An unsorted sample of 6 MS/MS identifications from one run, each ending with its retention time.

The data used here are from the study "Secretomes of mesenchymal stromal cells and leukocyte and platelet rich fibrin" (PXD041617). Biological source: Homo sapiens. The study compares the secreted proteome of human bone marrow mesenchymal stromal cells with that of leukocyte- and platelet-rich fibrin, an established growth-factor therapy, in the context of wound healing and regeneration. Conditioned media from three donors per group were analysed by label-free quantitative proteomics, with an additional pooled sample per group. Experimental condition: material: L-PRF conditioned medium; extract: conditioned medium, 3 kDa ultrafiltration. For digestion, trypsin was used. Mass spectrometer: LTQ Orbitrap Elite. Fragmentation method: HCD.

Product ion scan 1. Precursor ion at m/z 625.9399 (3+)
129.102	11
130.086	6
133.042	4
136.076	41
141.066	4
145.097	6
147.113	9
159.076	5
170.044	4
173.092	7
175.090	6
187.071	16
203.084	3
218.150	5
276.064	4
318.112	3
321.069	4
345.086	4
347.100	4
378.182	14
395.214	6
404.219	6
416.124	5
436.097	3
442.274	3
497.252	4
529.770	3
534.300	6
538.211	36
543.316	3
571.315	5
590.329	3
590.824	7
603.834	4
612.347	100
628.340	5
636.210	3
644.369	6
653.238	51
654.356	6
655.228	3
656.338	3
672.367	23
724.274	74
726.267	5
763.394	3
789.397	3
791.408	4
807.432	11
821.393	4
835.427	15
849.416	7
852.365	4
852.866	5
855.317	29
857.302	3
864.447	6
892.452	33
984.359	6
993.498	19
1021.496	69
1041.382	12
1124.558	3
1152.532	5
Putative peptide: ATLRETYGEMADC[+57.0215]C[+57.0215]AK
Posterior probability: 0.99
Ion assignments: y1 = 147.113, y2 = 218.150, y3 = 378.182, y4 = 538.211, y5 = 653.238, y6 = 724.274, y7 = 855.317, y8 = 984.359, y9 = 1041.382, y14++ = 852.365, b2 = 173.092, b4 = 442.274, b5 = 571.315, b6 = 672.367, b7 = 835.427, b8 = 892.452, b9 = 1021.496, b10 = 1152.532, y1-H2O = 129.102, y1-NH3 = 130.086, y5-NH3 = 636.210, b6-H2O = 654.356, a2 = 145.097, a6 = 644.369, a7 = 807.432, a9 = 993.498, internal GE-CO = 159.076, internal MA-CO = 175.090, internal GE = 187.071, internal MA = 203.084, internal DC[+57.0215] = 276.064, internal GEM = 318.112, internal C[+57.0215]C[+57.0215] = 321.069, internal ADC[+57.0215] = 347.100, internal DC[+57.0215]C[+57.0215] = 436.097, Imm-C(cam) = 133.042, Imm-Y = 136.076, y14++ M+1 = 852.866
Recorded at 37.4 min

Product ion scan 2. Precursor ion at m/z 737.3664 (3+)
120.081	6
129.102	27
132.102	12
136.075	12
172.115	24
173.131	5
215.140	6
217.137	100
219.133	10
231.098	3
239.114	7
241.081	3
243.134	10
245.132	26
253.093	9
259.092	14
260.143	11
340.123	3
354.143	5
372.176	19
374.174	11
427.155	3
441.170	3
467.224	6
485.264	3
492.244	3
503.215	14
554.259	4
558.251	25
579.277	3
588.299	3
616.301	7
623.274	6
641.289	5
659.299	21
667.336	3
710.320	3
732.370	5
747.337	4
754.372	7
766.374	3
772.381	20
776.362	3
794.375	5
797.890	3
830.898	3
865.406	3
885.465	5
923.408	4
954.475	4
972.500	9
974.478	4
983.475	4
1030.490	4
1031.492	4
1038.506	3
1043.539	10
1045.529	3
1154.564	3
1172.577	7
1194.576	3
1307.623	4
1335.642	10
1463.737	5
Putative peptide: MLEEIMKYEASILTHDSSI
Posterior probability: 0.99
Ion assignments: y1 = 132.102, y2 = 219.133, y5 = 558.251, y6 = 659.299, y7 = 772.381, y8 = 885.465, y9 = 972.500, y10 = 1043.539, y11 = 1172.577, y12 = 1335.642, y13 = 1463.737, y13++ = 732.370, y14++ = 797.890, y17++ = 983.475, b2 = 245.132, b3 = 374.174, b4 = 503.215, b5 = 616.301, b6 = 747.337, b8 = 1038.506, y6-H2O = 641.289, y7-H2O = 754.372, y11-H2O = 1154.564, y17-H2O++ = 974.478, a2 = 217.137, internal LT = 215.140, internal EE-CO = 231.098, internal TH = 239.114, internal EE-H2O = 241.081, internal LE = 243.134, internal HD = 253.093, internal EE = 259.092, internal MK = 260.143, internal HDS = 340.123, internal LEE = 372.176, internal HDSS = 427.155, internal THDS = 441.170, internal LTHD = 467.224, internal KYEA = 492.244, Imm-Y = 136.075
Recorded at 148.8 min

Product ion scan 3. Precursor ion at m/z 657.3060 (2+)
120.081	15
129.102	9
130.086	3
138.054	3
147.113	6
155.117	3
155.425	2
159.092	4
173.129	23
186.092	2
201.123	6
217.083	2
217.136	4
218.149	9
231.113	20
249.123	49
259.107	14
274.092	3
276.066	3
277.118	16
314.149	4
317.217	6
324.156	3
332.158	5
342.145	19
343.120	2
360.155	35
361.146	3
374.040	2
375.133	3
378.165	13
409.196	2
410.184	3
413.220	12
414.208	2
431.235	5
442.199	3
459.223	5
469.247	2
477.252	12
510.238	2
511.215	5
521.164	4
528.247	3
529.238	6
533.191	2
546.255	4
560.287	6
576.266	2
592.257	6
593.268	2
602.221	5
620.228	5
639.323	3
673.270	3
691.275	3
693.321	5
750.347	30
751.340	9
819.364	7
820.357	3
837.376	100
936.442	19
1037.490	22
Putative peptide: EFTVSGTDC[+57.0215]VAK
Posterior probability: 0.99
Ion assignments: y1 = 147.113, y2 = 218.149, y3 = 317.217, y4 = 477.252, y6 = 693.321, y7 = 750.347, y9 = 936.442, y10 = 1037.490, b2 = 277.118, b3 = 378.165, y1-H2O = 129.102, y1-NH3 = 130.086, y2-NH3 = 201.123, y8-H2O++ = 410.184, y10-H2O++ = 510.238, b2-H2O = 259.107, b3-H2O = 360.155, b4-H2O = 459.223, b5-H2O = 546.255, a2 = 249.123, internal TD = 217.083, internal DC[+57.0215] = 276.066, internal DC[+57.0215]V = 375.133, Imm-F = 120.081
Recorded at 41.7 min

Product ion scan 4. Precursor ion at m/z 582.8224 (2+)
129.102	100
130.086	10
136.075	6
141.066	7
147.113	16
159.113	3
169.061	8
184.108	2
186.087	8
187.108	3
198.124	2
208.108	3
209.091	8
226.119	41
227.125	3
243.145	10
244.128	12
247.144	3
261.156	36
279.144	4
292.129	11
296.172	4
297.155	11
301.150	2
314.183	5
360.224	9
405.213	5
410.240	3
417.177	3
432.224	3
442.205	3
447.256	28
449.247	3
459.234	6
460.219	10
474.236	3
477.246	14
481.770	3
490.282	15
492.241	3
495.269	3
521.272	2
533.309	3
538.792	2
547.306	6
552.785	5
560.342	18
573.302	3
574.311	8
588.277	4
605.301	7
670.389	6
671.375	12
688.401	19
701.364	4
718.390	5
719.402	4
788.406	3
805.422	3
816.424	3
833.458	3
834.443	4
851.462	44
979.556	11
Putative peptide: ANKYQISVNK
Posterior probability: 0.99
Ion assignments: y1 = 147.113, y2 = 261.156, y3 = 360.224, y4 = 447.256, y5 = 560.342, y6 = 688.401, y7 = 851.462, y8 = 979.556, y8++ = 490.282, y9++ = 547.306, b2 = 186.087, b3 = 314.183, b4 = 477.246, b5 = 605.301, b6 = 718.390, b7 = 805.422, y1-H2O = 129.102, y1-NH3 = 130.086, y2-H2O = 243.145, y2-NH3 = 244.128, y6-H2O = 670.389, y6-NH3 = 671.375, y7-H2O = 833.458, y7-NH3 = 834.443, y8-NH3++ = 481.770, y9-NH3++ = 538.792, b2-NH3 = 169.061, b3-H2O = 296.172, b3-NH3 = 297.155, b4-H2O = 459.234, b4-NH3 = 460.219, b5-NH3 = 588.277, b6-NH3 = 701.364, a4 = 449.247, p-NH3++ = 574.311, internal SV-CO = 159.113, internal SV = 187.108, internal YQ = 292.129, internal SVN = 301.150, internal YQI = 405.213, internal KYQI = 533.309, Imm-Y = 136.075
Recorded at 50.2 min

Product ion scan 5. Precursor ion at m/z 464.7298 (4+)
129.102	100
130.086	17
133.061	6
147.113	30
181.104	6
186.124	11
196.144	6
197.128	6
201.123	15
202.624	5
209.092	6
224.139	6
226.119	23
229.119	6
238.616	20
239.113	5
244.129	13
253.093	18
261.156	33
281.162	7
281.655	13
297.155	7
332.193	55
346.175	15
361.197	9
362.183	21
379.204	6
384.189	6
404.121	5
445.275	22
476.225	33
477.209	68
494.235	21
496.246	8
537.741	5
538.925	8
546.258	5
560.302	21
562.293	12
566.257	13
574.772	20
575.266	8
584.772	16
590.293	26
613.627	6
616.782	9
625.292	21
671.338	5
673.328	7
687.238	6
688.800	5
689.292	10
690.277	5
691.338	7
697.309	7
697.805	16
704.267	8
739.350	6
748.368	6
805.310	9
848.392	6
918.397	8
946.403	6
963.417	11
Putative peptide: QIHDITGKDC[+57.0215]QDIANK
Posterior probability: 0.99
Ion assignments: y1 = 147.113, y2 = 261.156, y3 = 332.193, y4 = 445.275, y5 = 560.302, y7 = 848.392, y8 = 963.417, y9++ = 546.258, y10++ = 574.772, y11++ = 625.292, y13++ = 739.350, y14+++ = 538.925, b3 = 379.204, b4 = 494.235, b10++ = 584.772, y1-H2O = 129.102, y1-NH3 = 130.086, y2-NH3 = 244.129, y6-NH3 = 671.338, y9-NH3++ = 537.741, y10-NH3++ = 566.257, y11-NH3++ = 616.782, y12-NH3++ = 673.328, b2-H2O = 224.139, b3-H2O = 361.197, b3-NH3 = 362.183, b3-H2O++ = 181.104, b4-H2O = 476.225, b4-NH3 = 477.209, b4-H2O++ = 238.616, b5-NH3 = 590.293, b6-NH3 = 691.338, b6-NH3++ = 346.175, b7-NH3 = 748.368, b9-NH3++ = 496.246, b12-H2O++ = 697.309, b12-NH3++ = 697.805, internal GK = 186.124, internal DI-CO = 201.123, internal DI = 229.119, internal HD = 253.093, internal DC[+57.0215]Q = 404.121
Recorded at 24.2 min

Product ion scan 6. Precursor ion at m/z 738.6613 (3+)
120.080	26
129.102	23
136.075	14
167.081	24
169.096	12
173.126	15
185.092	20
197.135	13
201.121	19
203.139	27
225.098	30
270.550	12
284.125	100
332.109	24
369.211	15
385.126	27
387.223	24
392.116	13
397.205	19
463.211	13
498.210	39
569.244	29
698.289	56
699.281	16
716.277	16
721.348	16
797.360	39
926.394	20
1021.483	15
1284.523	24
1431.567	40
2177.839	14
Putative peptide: SHC[+57.0215]IAEVENDEM[+15.9949]PADLPSLA
Posterior probability: 0.99
Ion assignments: y2 = 203.139, y4 = 387.223, b2 = 225.098, b3 = 385.126, b4 = 498.210, b5 = 569.244, b6 = 698.289, b7 = 797.360, b8 = 926.394, b11 = 1284.523, b12 = 1431.567, b12++ = 716.277, y4-H2O = 369.211, internal PS-H2O = 167.081, internal PA = 169.096, internal SL-CO = 173.126, internal PS = 185.092, internal SL = 201.121, internal PAD = 284.125, internal PADL = 397.205
Recorded at 91.2 min